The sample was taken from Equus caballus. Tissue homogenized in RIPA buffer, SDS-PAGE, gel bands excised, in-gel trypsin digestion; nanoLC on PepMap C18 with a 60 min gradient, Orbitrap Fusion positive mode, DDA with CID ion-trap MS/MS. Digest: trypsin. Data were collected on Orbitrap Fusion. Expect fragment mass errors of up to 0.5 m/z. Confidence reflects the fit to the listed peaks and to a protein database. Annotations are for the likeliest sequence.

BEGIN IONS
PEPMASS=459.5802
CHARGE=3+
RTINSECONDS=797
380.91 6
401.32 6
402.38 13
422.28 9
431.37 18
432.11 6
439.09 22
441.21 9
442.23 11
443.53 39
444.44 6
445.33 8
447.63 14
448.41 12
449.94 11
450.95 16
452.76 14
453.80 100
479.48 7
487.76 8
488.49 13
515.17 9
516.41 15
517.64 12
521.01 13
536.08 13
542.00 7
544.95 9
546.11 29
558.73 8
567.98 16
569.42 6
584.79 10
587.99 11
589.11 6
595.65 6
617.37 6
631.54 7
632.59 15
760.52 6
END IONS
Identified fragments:
mz,ion
402.38,y3
431.37,y7++ or a4
441.21,b4-H2O
453.80,precursor-H2O+++
488.49,b9++
516.41,b5
567.98,y10++
569.42,y5-NH3
632.59,y11++
Assignment: LETDGQFALARR, probability 98%
Modified residues: none
Mass error: -1.5 ppm
Explained intensity: 37%
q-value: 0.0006
Source protein: SPG11 vesicle trafficking associated, spatacsin (SPG11, A0A5F5PNR3)
Species: Equus caballus
Residues whose order the peaks leave open: T3-G5, Q6-L9, A10-R12